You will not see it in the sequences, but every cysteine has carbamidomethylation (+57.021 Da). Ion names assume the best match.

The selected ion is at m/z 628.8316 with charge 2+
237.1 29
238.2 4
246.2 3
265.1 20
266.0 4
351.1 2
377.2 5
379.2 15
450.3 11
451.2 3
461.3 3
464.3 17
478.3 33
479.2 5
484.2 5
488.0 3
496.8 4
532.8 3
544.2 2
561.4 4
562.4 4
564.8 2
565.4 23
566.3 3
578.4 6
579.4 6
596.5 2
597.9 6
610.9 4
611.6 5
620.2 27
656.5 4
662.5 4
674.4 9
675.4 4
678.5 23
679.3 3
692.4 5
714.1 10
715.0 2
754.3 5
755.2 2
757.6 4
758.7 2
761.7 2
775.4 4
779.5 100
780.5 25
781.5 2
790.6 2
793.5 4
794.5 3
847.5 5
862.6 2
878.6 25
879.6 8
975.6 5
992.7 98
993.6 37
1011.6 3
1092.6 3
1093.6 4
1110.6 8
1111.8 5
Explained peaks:
246.2: y2 +VK
377.2: y3 +M
464.3: y4 +S
565.4: y5 +T
678.5: y6 +L
779.5: y7 +T
878.6: y8 +V
992.7: y9 +N
496.8: y9++
578.4: y10++ +Y
265.1: b2 +TY
379.2: b3 +N
478.3: b4 +V
579.4: b5 +T
692.4: b6 +L
793.5: b7 +T
1011.6: b9 +SM
1110.6: b10 +V
975.6: y9-NH3
461.3: b4-NH3
561.4: b5-H2O
674.4: b6-H2O
775.4: b7-H2O
1092.6: b10-H2O
1093.6: b10-NH3
237.1: a2
450.3: a4
620.2: precursor-H2O++
479.2: b4 M+1
566.3: y5 M+1
679.3: y6 M+1
780.5: y7 M+1
794.5: b7 M+1
879.6: y8 M+1
993.6: y9 M+1
1111.8: b10 M+1
Possible identities:
#1 TYNVTLTSMVK	high
Chemical formula: C55H93N13O18S
Explained intensity: 86%
Protein match: Basic membrane protein A (HNR31_003371, A0A7V9Z9M9)
Species: Thermaerobacillus caldiproteolyticus
Precursor neutral mass: 1255.649 Da
Order not shown by the fragments: none

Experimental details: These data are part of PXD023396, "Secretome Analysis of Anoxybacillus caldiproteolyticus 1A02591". Organism of origin: Thermaerobacillus caldiproteolyticus. Experimental condition: strain: 1A02591; material: culture supernatant (secretome); medium: casein medium (0.3% casein, 0.2% yeast extract, artificial seawater, pH 7.5); time: 12 h growth at 55°C; extract: TCA/acetone precipitated proteins, trypsin digest; genome: JAEILW000000000. Protease: trypsin. Instrument: LTQ Orbitrap Elite; fragmentation: CID. The fragment scans are low resolution (about ±0.5 m/z).